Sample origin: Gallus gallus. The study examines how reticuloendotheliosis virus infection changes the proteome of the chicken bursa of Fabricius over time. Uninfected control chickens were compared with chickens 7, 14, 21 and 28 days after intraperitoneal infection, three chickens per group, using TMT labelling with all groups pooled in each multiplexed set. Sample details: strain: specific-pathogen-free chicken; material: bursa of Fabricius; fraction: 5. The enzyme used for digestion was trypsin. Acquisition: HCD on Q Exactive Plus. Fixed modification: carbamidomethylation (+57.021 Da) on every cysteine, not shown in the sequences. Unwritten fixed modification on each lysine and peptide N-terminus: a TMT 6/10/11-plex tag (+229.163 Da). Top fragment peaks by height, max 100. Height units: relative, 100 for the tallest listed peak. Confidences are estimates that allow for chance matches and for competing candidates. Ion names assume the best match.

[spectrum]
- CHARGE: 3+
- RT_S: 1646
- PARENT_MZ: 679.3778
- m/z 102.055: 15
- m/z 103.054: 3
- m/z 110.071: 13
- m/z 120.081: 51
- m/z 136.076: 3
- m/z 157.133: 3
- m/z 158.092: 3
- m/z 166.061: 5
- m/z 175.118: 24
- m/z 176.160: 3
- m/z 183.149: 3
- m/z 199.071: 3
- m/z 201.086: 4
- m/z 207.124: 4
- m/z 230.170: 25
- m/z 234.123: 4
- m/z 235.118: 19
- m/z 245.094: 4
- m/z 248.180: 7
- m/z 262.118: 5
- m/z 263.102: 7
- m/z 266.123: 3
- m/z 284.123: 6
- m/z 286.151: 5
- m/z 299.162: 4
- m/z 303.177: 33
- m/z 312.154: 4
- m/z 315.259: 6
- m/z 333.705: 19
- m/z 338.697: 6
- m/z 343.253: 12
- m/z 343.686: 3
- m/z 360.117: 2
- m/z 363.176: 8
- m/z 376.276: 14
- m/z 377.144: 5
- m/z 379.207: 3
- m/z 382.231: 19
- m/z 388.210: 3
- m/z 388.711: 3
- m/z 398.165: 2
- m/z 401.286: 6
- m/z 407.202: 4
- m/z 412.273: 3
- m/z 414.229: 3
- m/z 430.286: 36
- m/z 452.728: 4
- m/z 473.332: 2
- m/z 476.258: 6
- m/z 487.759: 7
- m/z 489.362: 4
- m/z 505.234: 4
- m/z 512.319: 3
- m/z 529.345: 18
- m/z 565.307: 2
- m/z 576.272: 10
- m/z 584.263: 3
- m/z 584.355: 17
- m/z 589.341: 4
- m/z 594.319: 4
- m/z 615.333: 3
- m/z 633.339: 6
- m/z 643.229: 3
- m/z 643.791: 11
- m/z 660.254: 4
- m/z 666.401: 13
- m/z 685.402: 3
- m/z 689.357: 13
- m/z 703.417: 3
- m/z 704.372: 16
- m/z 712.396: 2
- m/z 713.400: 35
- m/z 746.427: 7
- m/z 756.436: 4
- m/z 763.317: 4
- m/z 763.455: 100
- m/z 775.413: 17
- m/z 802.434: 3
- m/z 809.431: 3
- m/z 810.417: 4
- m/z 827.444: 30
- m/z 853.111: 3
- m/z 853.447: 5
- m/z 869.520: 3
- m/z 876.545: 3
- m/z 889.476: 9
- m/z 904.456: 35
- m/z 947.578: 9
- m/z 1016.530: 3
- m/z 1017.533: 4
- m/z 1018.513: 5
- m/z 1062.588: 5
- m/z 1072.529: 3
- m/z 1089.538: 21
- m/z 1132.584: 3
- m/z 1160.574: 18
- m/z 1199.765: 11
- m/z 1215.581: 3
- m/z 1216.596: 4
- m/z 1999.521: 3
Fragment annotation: 175.118 [y1 +R], 401.286 [y3 +LL], 529.345 [y4 +Q], 666.401 [y5 +H], 333.705 [y5^2], 763.455 [y6 +P], 382.231 [y6^2], 876.545 [y7 +I], 947.578 [y8 +A], 343.253 [b1 +I], 430.286 [b2 +S], 584.355 [b4 +PG], 713.400 [b5 +E], 827.444 [b6 +N], 1089.538 [b8 +FD], 1160.574 [b9 +A], 158.092 [y1-NH3], 512.319 [y4-NH3], 746.427 [y6-NH3], 412.273 [b2-H2O], 809.431 [b6-H2O], 810.417 [b6-NH3], 315.259 [a1], 685.402 [a5], 1132.584 [a9], 207.124 [internal PH-CO], 234.123 [internal NF-CO], 235.118 [internal PH], 262.118 [internal NF], 263.102 [internal FD], 266.123 [internal HQ], 284.123 [internal PGE], 363.176 [internal PHQ], 377.144 [internal NFD], 379.207 [internal HQL], 398.165 [internal PGEN], 476.258 [internal IPHQ], 589.341 [internal PHQLL], 102.055 [E immonium], 110.071 [H immonium], 120.081 [F immonium], 230.170 [intact tag]
Assignment: ISPGENFDAIPHQLLR
Probability: 99%
Modifications: only the fixed ones; Formula: C89[13C]4H147N24[15N]O26; Calculated monoisotopic mass: 2035.1054 Da; Precursor mass error: +3.0 ppm; Bond coverage: 12 of 15; Taxon: Gallus gallus